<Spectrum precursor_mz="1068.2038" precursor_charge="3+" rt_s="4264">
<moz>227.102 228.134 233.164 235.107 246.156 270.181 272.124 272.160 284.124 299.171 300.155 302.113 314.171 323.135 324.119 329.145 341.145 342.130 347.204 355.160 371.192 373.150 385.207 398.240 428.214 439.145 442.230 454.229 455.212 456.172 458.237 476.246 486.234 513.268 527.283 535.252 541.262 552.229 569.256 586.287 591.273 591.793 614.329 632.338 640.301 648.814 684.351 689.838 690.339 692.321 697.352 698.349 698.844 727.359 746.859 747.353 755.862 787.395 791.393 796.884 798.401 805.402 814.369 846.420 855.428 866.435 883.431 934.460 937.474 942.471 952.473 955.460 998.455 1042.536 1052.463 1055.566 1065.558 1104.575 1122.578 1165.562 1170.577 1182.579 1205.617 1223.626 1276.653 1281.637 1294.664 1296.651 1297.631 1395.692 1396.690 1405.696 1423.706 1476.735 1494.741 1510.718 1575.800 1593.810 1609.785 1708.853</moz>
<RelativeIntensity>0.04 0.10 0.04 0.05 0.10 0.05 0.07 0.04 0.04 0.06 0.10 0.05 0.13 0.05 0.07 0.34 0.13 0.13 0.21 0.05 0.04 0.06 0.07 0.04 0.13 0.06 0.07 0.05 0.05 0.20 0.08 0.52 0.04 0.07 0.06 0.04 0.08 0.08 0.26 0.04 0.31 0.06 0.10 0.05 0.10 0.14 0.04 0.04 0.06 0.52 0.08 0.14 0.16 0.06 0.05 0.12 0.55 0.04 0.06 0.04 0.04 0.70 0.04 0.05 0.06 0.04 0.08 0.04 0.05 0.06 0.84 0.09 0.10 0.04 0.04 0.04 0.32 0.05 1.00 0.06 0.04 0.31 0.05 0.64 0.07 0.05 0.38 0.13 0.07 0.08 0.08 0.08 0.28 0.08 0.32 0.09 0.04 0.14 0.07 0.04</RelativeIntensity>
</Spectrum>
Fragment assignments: 246.16 y2 +AR, 347.20 y3 +T, 476.25 y4 +E, 591.27 y5 +D, 692.32 y6 +T, 805.40 y7 +L, 952.47 y8 +F, 1065.56 y9 +L, 1122.58 y10 +G, 1223.63 y11 +T, 1294.66 y12 +A, 1423.71 y13 +E, 1494.74 y14 +A, 1593.81 y15 +V, 341.15 b3 +NPE, 456.17 b4 +D, 569.26 b5 +L, 697.35 b6 +K, 883.43 b7 +W, 998.46 b8 +D, 535.25 b9++ +A, 1182.58 b10 +I, 591.79 b10++, 648.81 b11++ +N, 1395.69 b12 +V, 698.35 b12++, 1510.72 b13 +D, 755.86 b13++, 1609.79 b14 +V, 1708.85 b15 +V, 458.24 y4-H2O, 787.40 y7-H2O, 934.46 y8-H2O, 1104.58 y10-H2O, 1205.62 y11-H2O, 1276.65 y12-H2O, 1405.70 y13-H2O, 1476.74 y14-H2O, 1575.80 y15-H2O, 323.14 b3-H2O, 324.12 b3-NH3, 439.15 b4-NH3, 552.23 b5-NH3, 1052.46 b9-NH3, 1165.56 b10-NH3, 640.30 b11-NH3++, 689.84 b12-NH3++, 746.86 b13-H2O++, 747.35 b13-NH3++, 796.88 b14-NH3++, 846.42 b15-NH3++, 541.26 a5, 227.10 int. PE, 228.13 int. IN, 270.18 int. VVA, 272.12 int. AEA, 272.16 int. TGL, 299.17 int. AIN, 300.16 int. DAI, 302.11 int. WD, 314.17 int. VDV, 329.15 int. NVD, 342.13 int. PED, 371.19 int. VAEA, 373.15 int. WDA, 385.21 int. DVVA, 398.24 int. AINV, 428.21 int. NVDV, 442.23 int. INVD, 455.21 int. PEDL, 486.23 int. WDAI, 690.34 b12-NH3++ 13C, 1396.69 b12 13C
Best hit: NPEDLKWDAINVDVVAEATGLFLTDETAR
Est. probability: 99%
Modifications: none | Elemental formula: C141H220N36O49 | Calculated monoisotopic mass: 3201.5830 Da | Share of listed intensity explained: 88% | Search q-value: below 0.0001 | Order not shown by the fragments: N1-E3, A28-R29

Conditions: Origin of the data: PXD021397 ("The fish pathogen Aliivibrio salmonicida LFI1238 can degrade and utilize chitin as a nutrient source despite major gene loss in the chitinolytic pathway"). The origin of the sample is Aliivibrio salmonicida LFI1238. Recorded for this sample: strain: LFI1238; medium: minimal medium with 1% beta-chitin as sole carbon source; time: mid-exponential phase. The digesting enzyme was trypsin. Run on Q Exactive, fragmented with HCD.